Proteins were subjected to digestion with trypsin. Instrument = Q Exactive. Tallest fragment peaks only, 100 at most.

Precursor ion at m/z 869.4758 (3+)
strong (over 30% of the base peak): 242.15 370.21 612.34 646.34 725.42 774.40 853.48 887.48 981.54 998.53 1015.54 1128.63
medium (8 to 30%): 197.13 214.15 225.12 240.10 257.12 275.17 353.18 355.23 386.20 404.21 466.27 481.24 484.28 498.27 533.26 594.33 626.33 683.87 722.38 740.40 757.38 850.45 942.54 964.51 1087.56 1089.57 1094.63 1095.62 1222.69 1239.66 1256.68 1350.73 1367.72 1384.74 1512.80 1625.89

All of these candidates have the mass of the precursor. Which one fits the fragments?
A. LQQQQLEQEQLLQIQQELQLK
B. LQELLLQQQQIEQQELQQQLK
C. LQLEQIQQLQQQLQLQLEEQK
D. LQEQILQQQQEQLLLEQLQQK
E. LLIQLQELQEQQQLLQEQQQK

C

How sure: 0.99
Annotation:
m/z 214.15: a2
m/z 225.12: b2-NH3
m/z 242.15: b2
m/z 257.12: internal QQ
m/z 275.17: y2
m/z 355.23: b3
m/z 370.21: internal QIQ
m/z 386.20: y3-H2O
m/z 404.21: y3
m/z 466.27: b4-H2O
m/z 484.28: b4
m/z 498.27: internal QIQQ
m/z 533.26: y4
m/z 594.33: b5-H2O
m/z 612.34: b5
m/z 646.34: y5
m/z 683.87: y11-H2O^2+
m/z 725.42: b6
m/z 757.38: y6-NH3
m/z 774.40: y6
m/z 853.48: b7
m/z 887.48: y7
m/z 964.51: b8-NH3
m/z 981.54: b8
m/z 998.53: y8-NH3
m/z 1015.54: y8
m/z 1094.63: b9
m/z 1128.63: y9
m/z 1222.69: b10
m/z 1239.66: y10-NH3
m/z 1256.68: y10
m/z 1350.73: b11
m/z 1367.72: y11-NH3
m/z 1384.74: y11
m/z 1512.80: y12
m/z 1625.89: y13